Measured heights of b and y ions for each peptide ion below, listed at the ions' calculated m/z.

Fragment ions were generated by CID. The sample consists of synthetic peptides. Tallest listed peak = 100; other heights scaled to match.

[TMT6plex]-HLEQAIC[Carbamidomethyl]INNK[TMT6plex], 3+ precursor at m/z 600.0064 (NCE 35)
m/z 245.663: 2 y2²⁺
m/z 302.684: 2 y3²⁺
m/z 359.226: 7 y4²⁺
m/z 367.229: 1 b1
m/z 369.211: 13 b4²⁺
m/z 376.276: 21 y1
m/z 404.729: 50 b5²⁺
m/z 439.242: 25 y5²⁺
m/z 461.271: 28 b6²⁺
m/z 490.319: 28 y2
m/z 495.784: 49 y6²⁺
m/z 531.302: 2 y7²⁺
m/z 541.287: 100 b7²⁺
m/z 604.362: 3 y3
m/z 609.356: 4 b3
m/z 654.850: 40 b9²⁺
m/z 711.872: 27 b10²⁺
m/z 716.395: 2 y10²⁺
m/z 717.446: 20 y4
m/z 737.414: 4 b4
m/z 808.451: 13 b5
m/z 877.476: 24 y5
m/z 921.536: 25 b6
m/z 990.560: 3 y6
m/z 1081.566: 5 b7
m/z 1194.650: 1 b8

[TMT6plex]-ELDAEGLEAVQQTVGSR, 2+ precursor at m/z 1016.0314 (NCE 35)
m/z 319.172: 2 y3
m/z 359.213: 12 b1
m/z 418.241: 2 y4
m/z 472.297: 10 b2
m/z 473.259: 2 y9²⁺
m/z 519.289: 5 y5
m/z 587.324: 84 b3
m/z 647.347: 5 y6
m/z 658.361: 13 b4
m/z 775.406: 15 y7
m/z 787.404: 32 b5
m/z 844.425: 16 b6
m/z 874.474: 11 y8
m/z 945.511: 38 y9
m/z 957.509: 19 b7
m/z 1074.554: 20 y10
m/z 1086.552: 31 b8
m/z 1157.589: 23 b9
m/z 1187.638: 8 y11
m/z 1244.659: 54 y12
m/z 1256.657: 23 b10
m/z 1373.702: 14 y13
m/z 1384.716: 10 b11
m/z 1444.739: 100 y14
m/z 1512.774: 6 b12
m/z 1559.766: 17 y15
m/z 1613.822: 3 b13
m/z 1672.850: 17 y16
m/z 1712.890: 3 b14
m/z 1769.912: 2 b15
m/z 1856.944: 3 b16

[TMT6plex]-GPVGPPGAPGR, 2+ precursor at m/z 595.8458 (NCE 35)
m/z 175.119: 4 y1
m/z 229.130: 2 y5²⁺
m/z 277.656: 1 y6²⁺
m/z 287.192: 35 b1
m/z 326.182: 2 y7²⁺
m/z 329.193: 20 y3
m/z 384.244: 4 b2
m/z 400.230: 6 y4
m/z 452.754: 4 y10²⁺
m/z 457.252: 7 y5
m/z 483.313: 42 b3
m/z 540.334: 79 b4
m/z 554.305: 14 y6
m/z 637.387: 7 b5
m/z 651.357: 54 y7
m/z 708.379: 58 y8
m/z 791.461: 21 b7
m/z 807.447: 8 y9
m/z 862.498: 100 b8
m/z 904.500: 61 y10
m/z 1016.573: 17 b10

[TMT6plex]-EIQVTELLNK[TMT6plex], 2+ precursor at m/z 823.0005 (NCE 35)
m/z 359.213: 58 b1
m/z 376.276: 27 y1
m/z 472.297: 47 b2
m/z 473.792: 18 y6²⁺
m/z 490.319: 49 y2
m/z 600.355: 100 b3
m/z 603.403: 48 y3
m/z 699.424: 59 b4
m/z 716.487: 58 y4
m/z 800.472: 50 b5
m/z 845.529: 26 y5
m/z 929.514: 66 b6
m/z 946.577: 98 y6
m/z 1042.598: 56 b7
m/z 1045.646: 50 y7
m/z 1155.682: 42 b8
m/z 1173.704: 43 y8
m/z 1269.725: 19 b9
m/z 1286.788: 38 y9